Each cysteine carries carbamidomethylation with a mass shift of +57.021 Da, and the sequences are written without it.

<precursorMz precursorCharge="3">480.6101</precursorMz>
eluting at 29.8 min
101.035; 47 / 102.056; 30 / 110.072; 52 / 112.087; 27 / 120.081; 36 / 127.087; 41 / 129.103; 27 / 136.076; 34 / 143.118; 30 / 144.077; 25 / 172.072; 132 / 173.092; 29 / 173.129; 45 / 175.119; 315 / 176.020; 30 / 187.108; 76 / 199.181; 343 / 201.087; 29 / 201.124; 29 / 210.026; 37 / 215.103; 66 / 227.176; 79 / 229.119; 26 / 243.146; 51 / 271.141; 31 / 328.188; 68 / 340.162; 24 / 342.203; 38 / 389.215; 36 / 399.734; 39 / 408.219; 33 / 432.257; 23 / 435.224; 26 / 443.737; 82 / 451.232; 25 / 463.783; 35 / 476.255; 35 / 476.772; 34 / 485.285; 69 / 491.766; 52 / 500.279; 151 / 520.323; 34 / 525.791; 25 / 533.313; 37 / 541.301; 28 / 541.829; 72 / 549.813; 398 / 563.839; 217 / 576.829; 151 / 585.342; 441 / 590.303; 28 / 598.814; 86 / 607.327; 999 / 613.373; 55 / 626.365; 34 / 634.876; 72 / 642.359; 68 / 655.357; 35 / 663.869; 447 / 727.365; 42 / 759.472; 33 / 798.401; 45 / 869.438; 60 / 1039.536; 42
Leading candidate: ILDVLAAHRFER
ID confidence: 0.99
Modifications: none
Elemental formula: C65H106N20O17
Mass error: +2.8 ppm
Intensity explained: 63%
Cleavages seen: 9 of 11
From protein: 3-dehydroquinate synthase (aroB, A0A0S4KQN2)
Measured neutral mass: 1438.808 Da
Order not fixed by the main ion series: A7-H8, F10-E11
Assignments:
101.035; 47 (?) / 102.056; 30 (Imm-E) / 110.072; 52 (Imm-H) / 112.087; 27 (Imm-R-NH3) / 120.081; 36 (Imm-F) / 127.087; 41 (?) / 129.103; 27 (?) / 136.076; 34 (?) / 143.118; 30 (?) / 144.077; 25 (?) / 172.072; 132 (?) / 173.092; 29 (?) / 173.129; 45 (?) / 175.119; 315 (y1) / 176.020; 30 (?) / 187.108; 76 (internal DV-CO) / 199.181; 343 (a2) / 201.087; 29 (?) / 201.124; 29 (internal LD-CO) / 210.026; 37 (?) / 215.103; 66 (internal DV) / 227.176; 79 (b2) / 229.119; 26 (internal LD) / 243.146; 51 (?) / 271.141; 31 (?) / 328.188; 68 (internal LDV) / 340.162; 24 (?) / 342.203; 38 (b3) / 389.215; 36 (?) / 399.734; 39 (?) / 408.219; 33 (y6²⁺) / 432.257; 23 (?) / 435.224; 26 (y7-NH3²⁺) / 443.737; 82 (y7²⁺) / 451.232; 25 (y3) / 463.783; 35 (?) / 476.255; 35 (?) / 476.772; 34 (?) / 485.285; 69 (?) / 491.766; 52 (y8-NH3²⁺) / 500.279; 151 (y8²⁺) / 520.323; 34 (?) / 525.791; 25 (?) / 533.313; 37 (?) / 541.301; 28 (y9-NH3²⁺) / 541.829; 72 (?) / 549.813; 398 (y9²⁺) / 563.839; 217 (?) / 576.829; 151 (?) / 585.342; 441 (?) / 590.303; 28 (y4-NH3) / 598.814; 86 (y10-NH3²⁺) / 607.327; 999 (y4) / 613.373; 55 (?) / 626.365; 34 (?) / 634.876; 72 (?) / 642.359; 68 (?) / 655.357; 35 (y11-NH3²⁺) / 663.869; 447 (y11²⁺) / 727.365; 42 (y5-NH3) / 759.472; 33 (?) / 798.401; 45 (y6-NH3) / 869.438; 60 (y7-NH3) / 1039.536; 42 (?)

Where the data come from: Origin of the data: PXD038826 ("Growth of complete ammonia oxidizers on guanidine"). Species of origin: Candidatus Nitrospira inopinata. Proteins were proteolysed with trypsin. MS2 spectra: HCD, acquired on Q Exactive HF.